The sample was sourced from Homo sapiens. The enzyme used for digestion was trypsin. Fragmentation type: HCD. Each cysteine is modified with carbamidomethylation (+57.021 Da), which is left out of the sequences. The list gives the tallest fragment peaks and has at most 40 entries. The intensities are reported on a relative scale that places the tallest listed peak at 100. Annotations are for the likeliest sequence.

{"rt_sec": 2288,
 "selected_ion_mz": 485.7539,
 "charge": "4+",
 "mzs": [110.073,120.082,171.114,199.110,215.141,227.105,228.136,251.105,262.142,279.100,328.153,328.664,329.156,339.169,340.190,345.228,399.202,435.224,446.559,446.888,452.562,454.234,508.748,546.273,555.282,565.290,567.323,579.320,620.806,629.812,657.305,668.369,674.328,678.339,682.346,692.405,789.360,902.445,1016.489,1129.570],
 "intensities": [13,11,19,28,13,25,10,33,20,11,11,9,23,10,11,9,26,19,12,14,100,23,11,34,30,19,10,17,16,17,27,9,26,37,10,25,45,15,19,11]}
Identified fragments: y2 (262.142), y3 (399.202), y4 (546.273), y5 (674.328), y6 (789.360), y7 (902.445), y8 (1016.489), y8++ (508.748), y9 (1129.570), y9++ (565.290), y10++ (629.812), y11++ (678.339), y11+++ (452.562), y5-NH3 (657.305), y5-H2O++ (328.664), y5-NH3++ (329.156), y10-H2O++ (620.806), internal TP-CO (171.114), internal TP (199.110), internal PE (227.105), internal LN (228.136), internal TPE (328.153), internal PEL (340.190), internal PELN (454.234), internal PELNLD (682.346), immonium H (110.073), immonium F (120.082)
Hits: {"[Acetyl]-LLSKTPELNLDQFHDK": "probable"}
Molecular formula: C87H138N22O28; Monoisotopic mass: 1939.0051 Da; Precursor error: -9.6 ppm; Share of listed intensity explained: 74%; Source protein: Calnexin (CANX, P27824); Residues: 167-182; Measured neutral mass: 1938.986 Da; Order taken from the database: L1-T5, D15-K16